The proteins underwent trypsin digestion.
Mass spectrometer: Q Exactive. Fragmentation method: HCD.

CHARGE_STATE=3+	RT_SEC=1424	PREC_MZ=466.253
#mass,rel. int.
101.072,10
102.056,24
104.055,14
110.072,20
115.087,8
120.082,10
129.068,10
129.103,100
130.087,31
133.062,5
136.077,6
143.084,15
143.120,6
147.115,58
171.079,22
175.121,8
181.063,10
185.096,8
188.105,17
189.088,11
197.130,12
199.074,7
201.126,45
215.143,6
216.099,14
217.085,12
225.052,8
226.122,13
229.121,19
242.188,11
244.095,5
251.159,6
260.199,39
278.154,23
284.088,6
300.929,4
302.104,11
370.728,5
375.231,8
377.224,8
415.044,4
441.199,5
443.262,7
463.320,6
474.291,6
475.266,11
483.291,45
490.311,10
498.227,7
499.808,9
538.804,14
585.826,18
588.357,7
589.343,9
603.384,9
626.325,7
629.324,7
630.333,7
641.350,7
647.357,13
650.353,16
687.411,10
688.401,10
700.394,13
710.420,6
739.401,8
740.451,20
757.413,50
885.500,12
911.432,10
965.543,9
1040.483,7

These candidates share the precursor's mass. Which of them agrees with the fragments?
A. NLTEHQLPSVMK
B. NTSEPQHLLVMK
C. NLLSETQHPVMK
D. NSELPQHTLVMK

The peptide is NTSEPQHLLVMK (B).

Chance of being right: 99%
Annotated peaks:
* 101.072 = Imm-Q
* 102.056 = Imm-E
* 104.055 = Imm-M
* 110.072 = Imm-H
* 129.103 = y1-H2O
* 130.087 = y1-NH3
* 147.115 = y1
* 188.105 = a2
* 199.074 = b2-NH3
* 216.099 = b2
* 278.154 = y2
* 370.728 = y6^2+
* 377.224 = y3
* 483.291 = y8^2+
* 490.311 = y4
* 538.804 = y9-H2O^2+
* 603.384 = y5
* 740.451 = y6
* 965.543 = y8